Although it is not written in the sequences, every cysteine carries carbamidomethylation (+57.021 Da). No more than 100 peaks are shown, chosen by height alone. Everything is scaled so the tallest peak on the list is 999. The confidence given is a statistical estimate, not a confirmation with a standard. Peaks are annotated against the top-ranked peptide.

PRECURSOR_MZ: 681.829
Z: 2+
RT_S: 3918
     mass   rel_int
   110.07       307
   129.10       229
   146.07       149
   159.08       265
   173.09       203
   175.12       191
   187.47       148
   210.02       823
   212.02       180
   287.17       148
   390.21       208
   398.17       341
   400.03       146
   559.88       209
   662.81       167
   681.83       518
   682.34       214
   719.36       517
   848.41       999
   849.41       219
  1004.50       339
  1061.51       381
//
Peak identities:
mz,ion
175.12,y1
390.21,y3
719.36,y6
848.41,y7
1004.50,y9
1061.51,y10
398.17,b5-H2O
173.09,a2
681.83,precursor^2
159.08,internal TG
849.41,y7 13C
Call: EATGGVESELQSR (firm)
Formula: C54H91N17O24 | Calculated monoisotopic mass: 1361.6423 Da | Cleavages seen: 6 of 12 | Observed mass: 1361.643 Da

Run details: Organisms in this study: Leishmania tarentolae and Trypanosoma cruzi cruzi. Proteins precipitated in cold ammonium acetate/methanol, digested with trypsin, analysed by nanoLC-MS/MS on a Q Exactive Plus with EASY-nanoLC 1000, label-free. The proteins had been digested by trypsin.